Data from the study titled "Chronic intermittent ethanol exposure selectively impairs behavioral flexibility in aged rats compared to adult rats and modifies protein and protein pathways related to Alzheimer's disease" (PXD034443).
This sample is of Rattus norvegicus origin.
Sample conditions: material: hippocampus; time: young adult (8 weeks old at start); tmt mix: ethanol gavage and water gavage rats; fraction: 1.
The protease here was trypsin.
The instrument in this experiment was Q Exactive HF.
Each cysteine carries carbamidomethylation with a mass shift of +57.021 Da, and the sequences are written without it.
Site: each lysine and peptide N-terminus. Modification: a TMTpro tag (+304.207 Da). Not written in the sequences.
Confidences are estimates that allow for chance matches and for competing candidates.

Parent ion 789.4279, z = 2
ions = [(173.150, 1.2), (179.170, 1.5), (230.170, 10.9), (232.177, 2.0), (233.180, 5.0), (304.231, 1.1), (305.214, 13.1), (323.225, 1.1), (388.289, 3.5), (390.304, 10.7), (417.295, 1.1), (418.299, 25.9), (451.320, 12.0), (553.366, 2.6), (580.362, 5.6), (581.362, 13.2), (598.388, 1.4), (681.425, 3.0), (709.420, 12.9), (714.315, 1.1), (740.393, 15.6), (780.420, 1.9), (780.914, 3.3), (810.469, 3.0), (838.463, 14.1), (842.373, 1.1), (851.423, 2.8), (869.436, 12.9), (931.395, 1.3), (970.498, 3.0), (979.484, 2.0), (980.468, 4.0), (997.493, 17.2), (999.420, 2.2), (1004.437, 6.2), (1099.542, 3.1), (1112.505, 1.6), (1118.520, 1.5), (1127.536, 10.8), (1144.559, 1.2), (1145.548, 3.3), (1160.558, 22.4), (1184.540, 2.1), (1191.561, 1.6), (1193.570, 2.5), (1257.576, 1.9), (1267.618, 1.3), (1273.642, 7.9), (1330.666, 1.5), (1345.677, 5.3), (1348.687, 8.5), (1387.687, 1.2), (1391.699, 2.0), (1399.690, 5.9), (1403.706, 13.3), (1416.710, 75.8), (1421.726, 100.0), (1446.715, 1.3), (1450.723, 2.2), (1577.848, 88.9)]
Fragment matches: y1 +K at 451.320, y2 +E at 580.362, y3 +C at 740.393, y4 +E at 869.436, y5 +Q at 997.493, y6 +Y at 1160.558, b1 +L at 418.299, b2 +Y at 581.362, b3 +Q at 709.420, b4 +E at 838.463, b6 +CE at 1127.536, y4-H2O at 851.423, y5-H2O at 979.484, a1 at 390.304, a2 at 553.366, a3 at 681.425, a4 at 810.469, a6 at 1099.542, prec-H2O++ at 780.420, prec-NH3++ at 780.914, prec at 1577.848, whole tag at 305.214
Putative IDs: {"LYQECEK": 0.99}
PTMs: only the fixed ones; Elemental formula: C57[13C]14H114N12[15N]4O21S; Error: -0.2 ppm; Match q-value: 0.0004; Source protein: Heat shock 70 kDa protein 4L (Hspa4l, F7F2F3); Organism: Rattus norvegicus; Precursor neutral mass: 1576.841 Da; Residues the ladder does not order: none